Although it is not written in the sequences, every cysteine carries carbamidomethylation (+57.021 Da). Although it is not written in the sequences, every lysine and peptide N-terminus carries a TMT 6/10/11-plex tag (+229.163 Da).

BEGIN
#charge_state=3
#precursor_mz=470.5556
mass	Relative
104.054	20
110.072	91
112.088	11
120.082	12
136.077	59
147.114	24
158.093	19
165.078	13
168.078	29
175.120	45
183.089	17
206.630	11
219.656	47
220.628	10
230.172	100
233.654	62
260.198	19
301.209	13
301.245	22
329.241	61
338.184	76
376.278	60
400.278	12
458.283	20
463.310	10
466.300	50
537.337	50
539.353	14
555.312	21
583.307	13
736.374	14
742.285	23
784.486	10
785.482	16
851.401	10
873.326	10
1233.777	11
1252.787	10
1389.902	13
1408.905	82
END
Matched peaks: 104.054 imm M, 110.072 imm H, 112.088 imm R-NH3, 136.077 imm Y, 158.093 y1-NH3, 175.120 y1, 230.172 whole tag, 233.654 b2^2, 301.245 a1, 329.241 b1, 338.184 y2, 466.300 b2, 537.337 b3, 742.285 y5, 873.326 y6
Leading candidate: VHAMCEDYR
Conf.: 99%
Mods: only the fixed ones | Monoisotopic mass: 1408.6430 Da | Precursor mass error: +1.4 ppm | Bond coverage: 6 of 8 | Source protein: Alpha/beta hydrolase (H16_A0197, Q0KF72) | Species: Cupriavidus necator

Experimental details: Derived from Cupriavidus necator H16. Cleavage enzyme: trypsin. For these measurements the instrument was Q Exactive. Note that fragments of known charge are reported as if singly charged.